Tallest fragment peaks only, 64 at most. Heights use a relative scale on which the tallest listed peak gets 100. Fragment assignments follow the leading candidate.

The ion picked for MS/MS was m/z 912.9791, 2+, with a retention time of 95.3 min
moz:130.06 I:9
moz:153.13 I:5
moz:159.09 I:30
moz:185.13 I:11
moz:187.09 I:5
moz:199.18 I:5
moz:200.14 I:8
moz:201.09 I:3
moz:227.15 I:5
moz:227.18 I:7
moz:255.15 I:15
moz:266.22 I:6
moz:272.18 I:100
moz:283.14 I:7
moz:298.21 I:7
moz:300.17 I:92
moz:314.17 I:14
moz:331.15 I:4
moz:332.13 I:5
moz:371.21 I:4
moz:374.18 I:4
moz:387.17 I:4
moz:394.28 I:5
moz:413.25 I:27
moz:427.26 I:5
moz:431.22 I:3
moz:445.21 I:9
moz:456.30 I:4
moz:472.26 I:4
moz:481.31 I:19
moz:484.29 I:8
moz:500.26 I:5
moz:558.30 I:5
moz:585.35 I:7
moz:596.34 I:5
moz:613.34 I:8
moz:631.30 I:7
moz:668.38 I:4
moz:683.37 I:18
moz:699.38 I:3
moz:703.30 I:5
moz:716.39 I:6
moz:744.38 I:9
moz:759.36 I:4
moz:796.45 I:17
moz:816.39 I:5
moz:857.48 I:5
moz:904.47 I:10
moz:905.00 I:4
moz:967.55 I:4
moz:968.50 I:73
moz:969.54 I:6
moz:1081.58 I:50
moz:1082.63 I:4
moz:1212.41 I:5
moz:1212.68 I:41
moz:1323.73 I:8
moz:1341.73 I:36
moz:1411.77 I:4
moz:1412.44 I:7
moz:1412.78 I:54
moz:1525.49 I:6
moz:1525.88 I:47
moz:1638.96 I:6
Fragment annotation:
272.18: a2
300.17: b2
968.50: y9
1081.58: y10
159.09: immonium W
413.25: b3
481.31: y4
683.37: y6
796.45: y7
314.17: internal LAE
185.13: internal LA
904.47: precursor-NH3^2
445.21: internal LAEM
744.38: b6
613.34: b5
484.29: b4
227.18: internal LL
298.21: internal LLA
585.35: a5
266.22: y2
153.13: y1
427.26: internal LLAE
199.18: internal LL-CO
596.34: y5
332.13: internal AEM
394.28: y3
374.18: internal EML
456.30: a4
201.09: internal AE
Peptide matches:
1. WLLAEMLGDLSDSQLK[Label:13C(6)]	confident, 99%
PTMs: a heavy SILAC label on K16
Elemental formula: C75[13C]6H131N19O26S
Mass error: +0.1 ppm
Protein's organism: Homo sapiens
Neutral mass: 1823.944 Da
Order not fixed by the main ion series: W1-L2, G8-D9

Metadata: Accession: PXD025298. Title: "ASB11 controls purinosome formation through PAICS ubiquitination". organism=Homo sapiens. The study asks how the E3 ligase adaptor ASB11 controls purinosome formation through ubiquitination of the purine synthesis enzyme PAICS. Cells overexpressing ASB11 (heavy SILAC) or an empty vector (light SILAC) were treated with MG132 and mixed, and ubiquitinated peptides were enriched to map ASB11 substrates. Sample details: material: kidney cells; treatment: proteasome inhibitor MG132; dose: 1 mM; time: 16 hours; medium: SILAC DMEM with 10% dialyzed fetal bovine serum; extract: K-ε-GG ubiquitin remnant peptide enrichment; method: SILAC (heavy Arg10/Lys6 vs light), Orbitrap Elite; silac mix: ASB11 overexpression (heavy) vs empty vector (light). Proteolytic enzyme: trypsin. MS/MS fragmentation: HCD.